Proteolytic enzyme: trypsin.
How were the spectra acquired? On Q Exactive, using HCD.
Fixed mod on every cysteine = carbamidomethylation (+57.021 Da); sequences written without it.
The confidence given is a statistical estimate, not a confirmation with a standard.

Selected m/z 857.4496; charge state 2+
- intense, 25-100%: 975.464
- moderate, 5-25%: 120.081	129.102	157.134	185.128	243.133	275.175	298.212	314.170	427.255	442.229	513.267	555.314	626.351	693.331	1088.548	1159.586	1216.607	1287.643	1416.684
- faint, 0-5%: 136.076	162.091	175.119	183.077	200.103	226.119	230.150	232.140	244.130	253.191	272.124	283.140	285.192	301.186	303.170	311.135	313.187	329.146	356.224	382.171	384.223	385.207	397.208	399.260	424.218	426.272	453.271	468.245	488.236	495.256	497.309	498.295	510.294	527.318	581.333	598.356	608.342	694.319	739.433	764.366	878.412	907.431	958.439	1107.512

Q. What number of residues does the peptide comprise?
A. Length: 17 residues.

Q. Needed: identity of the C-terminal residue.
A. R (arginine).

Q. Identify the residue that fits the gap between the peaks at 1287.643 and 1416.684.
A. Taking the difference yields 129.041, in agreement with glutamate (E), residue mass 129.043.

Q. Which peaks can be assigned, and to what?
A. 175.12 (y1), 232.14 (y2), 693.33 (y6), 764.37 (y7), 878.41 (y8), 975.46 (y9), 488.24 (y9^2), 1088.55 (y10), 1159.59 (y11), 1216.61 (y12), 1287.64 (y13), 1416.68 (y14), 185.13 (b2), 298.21 (b3), 427.26 (b4), 498.30 (b5), 555.31 (b6), 626.35 (b7), 739.43 (b8), 958.44 (y9-NH3), 608.34 (b7-H2O), 157.13 (a2), 399.26 (a4), 527.32 (a6), 598.36 (a7), 200.10 (internal AGA), 243.13 (internal LE), 283.14 (internal PNA), 313.19 (internal AGAL), 314.17 (internal LEA), 329.15 (internal EAGA), 136.08 (Y immonium)

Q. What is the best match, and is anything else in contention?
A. ALLEAGALPNAPNSYGR
ID confidence: 0.99

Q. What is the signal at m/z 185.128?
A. m/z 185.128 = b2; the first 2 residues (AL), charge 1+.

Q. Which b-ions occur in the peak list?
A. b2, b3, b4, b5, b6, b7 and b8.

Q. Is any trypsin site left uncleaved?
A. Missed sites: 0.

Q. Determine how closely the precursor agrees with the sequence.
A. Error in ppm: 0.0 (calculated m/z 857.4496).